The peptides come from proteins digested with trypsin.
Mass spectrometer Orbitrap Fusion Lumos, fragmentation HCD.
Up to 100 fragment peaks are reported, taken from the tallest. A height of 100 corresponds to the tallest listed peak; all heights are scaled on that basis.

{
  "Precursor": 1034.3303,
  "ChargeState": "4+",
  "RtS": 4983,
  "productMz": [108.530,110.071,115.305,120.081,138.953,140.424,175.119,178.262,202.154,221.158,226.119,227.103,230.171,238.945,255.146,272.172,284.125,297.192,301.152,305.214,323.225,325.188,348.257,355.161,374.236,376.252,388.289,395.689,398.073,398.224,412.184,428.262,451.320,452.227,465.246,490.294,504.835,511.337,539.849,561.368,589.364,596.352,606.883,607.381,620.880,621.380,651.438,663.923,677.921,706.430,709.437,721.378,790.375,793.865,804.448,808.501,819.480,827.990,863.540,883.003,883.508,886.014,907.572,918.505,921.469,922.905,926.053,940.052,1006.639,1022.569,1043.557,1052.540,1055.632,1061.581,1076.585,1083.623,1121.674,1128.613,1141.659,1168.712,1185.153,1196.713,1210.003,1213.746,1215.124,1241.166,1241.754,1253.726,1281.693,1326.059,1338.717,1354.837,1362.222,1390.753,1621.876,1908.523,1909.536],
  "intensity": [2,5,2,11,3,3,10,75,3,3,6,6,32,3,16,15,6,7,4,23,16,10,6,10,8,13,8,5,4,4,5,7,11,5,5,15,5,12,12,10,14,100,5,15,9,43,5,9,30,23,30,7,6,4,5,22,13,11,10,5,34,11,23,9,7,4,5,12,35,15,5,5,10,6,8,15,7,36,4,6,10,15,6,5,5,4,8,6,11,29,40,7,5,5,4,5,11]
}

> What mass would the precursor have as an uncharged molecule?
Using (m/z − 1.00728) × 4, the mass is 4133.292 Da.

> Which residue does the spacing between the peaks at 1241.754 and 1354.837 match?
Observed difference: 113.083. Matching residue: leucine or isoleucine (L/I). Residue mass: 113.084.

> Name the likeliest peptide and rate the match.
(+304.21)-ANVK(+304.21)GYLGPEQLPDC(+57.02)LK(+304.21)GC(+57.02)DVVVIPAGVPR [very high, 99%]

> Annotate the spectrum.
{"175.119": "y1", "226.119": "int. PAG", "227.103": "int. PE", "255.146": "y2-NH3", "272.172": "y2", "284.125": "int. GPE", "305.214": "cleaved tag", "325.188": "int. PAGV", "348.257": "a1", "355.161": "int. PEQ", "376.252": "b1", "412.184": "int. GPEQ", "428.262": "y4", "490.294": "b2", "511.337": "b4^2+", "539.849": "b5^2+", "561.368": "a3", "589.364": "b3", "596.352": "y6", "621.380": "b6^2+", "677.921": "b7^2+", "706.430": "b8^2+", "709.437": "y7", "808.501": "y8", "819.480": "b10^2+", "883.508": "b11^2+", "886.014": "y14^2+", "907.572": "y9", "918.505": "int. PDC(+57.02)LK(+304.21)", "940.052": "b12^2+", "1006.639": "y10", "1022.569": "y16^2+", "1043.557": "b20^3+", "1076.585": "b21^3+", "1121.674": "y11", "1128.613": "y18^2+", "1185.153": "y19^2+", "1241.754": "b6", "1281.693": "y12", "1338.717": "y13", "1354.837": "b7", "1362.222": "y22^2+", "1390.753": "y23^2+"}